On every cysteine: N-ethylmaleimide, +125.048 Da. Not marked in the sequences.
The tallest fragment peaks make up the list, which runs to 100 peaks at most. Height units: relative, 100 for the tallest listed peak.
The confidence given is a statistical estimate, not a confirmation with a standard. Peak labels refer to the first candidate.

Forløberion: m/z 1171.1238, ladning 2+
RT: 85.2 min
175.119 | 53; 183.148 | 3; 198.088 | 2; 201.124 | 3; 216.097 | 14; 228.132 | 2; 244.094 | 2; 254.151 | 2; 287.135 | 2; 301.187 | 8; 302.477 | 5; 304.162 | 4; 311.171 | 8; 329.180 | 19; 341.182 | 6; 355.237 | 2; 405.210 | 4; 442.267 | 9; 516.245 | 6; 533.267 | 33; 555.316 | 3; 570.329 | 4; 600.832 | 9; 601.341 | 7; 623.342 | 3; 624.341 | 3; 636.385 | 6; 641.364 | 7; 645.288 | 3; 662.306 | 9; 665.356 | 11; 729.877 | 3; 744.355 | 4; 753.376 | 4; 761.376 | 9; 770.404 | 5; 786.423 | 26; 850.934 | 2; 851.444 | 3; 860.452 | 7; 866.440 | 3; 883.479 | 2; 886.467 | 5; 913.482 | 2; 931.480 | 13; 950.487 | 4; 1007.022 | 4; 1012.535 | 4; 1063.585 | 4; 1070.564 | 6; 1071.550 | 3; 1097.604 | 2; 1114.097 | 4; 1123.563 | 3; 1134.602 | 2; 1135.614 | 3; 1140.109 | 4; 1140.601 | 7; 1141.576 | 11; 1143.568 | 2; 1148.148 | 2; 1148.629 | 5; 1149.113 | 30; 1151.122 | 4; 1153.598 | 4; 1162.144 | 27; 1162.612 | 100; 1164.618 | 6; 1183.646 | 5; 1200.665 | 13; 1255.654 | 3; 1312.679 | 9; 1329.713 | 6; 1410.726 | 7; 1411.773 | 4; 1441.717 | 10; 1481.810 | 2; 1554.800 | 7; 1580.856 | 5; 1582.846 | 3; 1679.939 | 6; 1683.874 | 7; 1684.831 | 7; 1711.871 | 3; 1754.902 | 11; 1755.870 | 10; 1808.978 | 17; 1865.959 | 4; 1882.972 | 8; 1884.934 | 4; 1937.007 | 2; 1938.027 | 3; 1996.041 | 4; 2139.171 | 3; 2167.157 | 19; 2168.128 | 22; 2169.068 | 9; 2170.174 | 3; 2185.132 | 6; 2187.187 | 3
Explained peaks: y1 (175.119), b2-H2O (198.088), b2 (216.097), y2-NH3 (287.135), a3 (301.187), y2 (304.162), b3-H2O (311.171), b3 (329.180), y3 (405.210), b4 (442.267), y4-NH3 (516.245), y4 (533.267), b5 (570.329), y10++ (600.832), b6-H2O (623.342), b6-NH3 (624.341), b6 (641.364), y5-NH3 (645.288), y5 (662.306), y11++ (665.356), y12++ (729.877), y6-NH3 (744.355), b7-NH3 (753.376), y6 (761.376), b7 (770.404), y13++ (786.423), y14++ (850.934), y7 (860.452), b8 (883.479), y15++ (886.467), y8-H2O (913.482), y8 (931.480), y16++ (950.487), y17++ (1007.022), b9 (1012.535), y18++ (1063.585), y9-NH3 (1070.564), y19++ (1114.097), b10-H2O (1123.563), b10 (1141.576), precursor-NH3++ (1162.612), y10-NH3 (1183.646), y10 (1200.665), y11-NH3 (1312.679), y11 (1329.713), y12-NH3 (1441.717), b13 (1481.810), y13-NH3 (1554.800), b14 (1580.856), b15 (1679.939), y14-NH3 (1683.874), y15-NH3 (1754.902), b16 (1808.978), y16-NH3 (1882.972), b17 (1937.007), y17-NH3 (1996.041), b19 (2167.157)
Best hit: NTLLQAELEELRAVVEQTER (0.99)
PTMs: none
Formula: C99H169N29O36
Explained intensity: 70%
Bonds covered: 18 of 19
Neutral mass: 2340.233 Da
Residues the ladder does not order: L11-R12

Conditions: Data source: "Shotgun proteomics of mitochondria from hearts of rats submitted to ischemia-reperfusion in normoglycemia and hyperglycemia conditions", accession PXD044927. This sample is of Rattus norvegicus origin. Sample details: material: cardiac mitochondria; treatment: ex vivo ischemia-reperfusion; medium: hyperglycemic Krebs-Henseleit buffer. The sample was digested using trypsin. Mass spectrometer used: Q Exactive HF.